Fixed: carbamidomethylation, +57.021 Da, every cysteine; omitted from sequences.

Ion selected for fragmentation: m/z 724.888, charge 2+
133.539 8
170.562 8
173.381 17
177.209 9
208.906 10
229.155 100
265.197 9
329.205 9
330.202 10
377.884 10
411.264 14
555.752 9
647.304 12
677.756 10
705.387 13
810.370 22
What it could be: {"AFEADLYPVLTPL": "90%"}
Modified residues: none
Formula: C70H105N13O20
Calculated monoisotopic mass: 1447.7599 Da
Intensity explained: 53%
Cleavages seen: 4 of 12
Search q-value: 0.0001
From protein: Polyphosphate kinase (ppk, A0A0D8FYC9)
Species: Ferrimicrobium acidiphilum
Neutral mass: 1447.761 Da
Cleavage: one end was not made by the enzyme
Peak identities:
| m/z | ion |
|---|---|
| 229.155 | y2 |
| 330.202 | y3 |
| 647.304 | b6 |
| 810.370 | b7 |

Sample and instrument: The sample was prepared from Ferrimicrobium acidiphilum DSM 19497. Experimental condition: strain: DSM 19497; material: cells. The protease used was trypsin. Fragmentation was carried out by HCD, with Orbitrap Fusion as the instrument.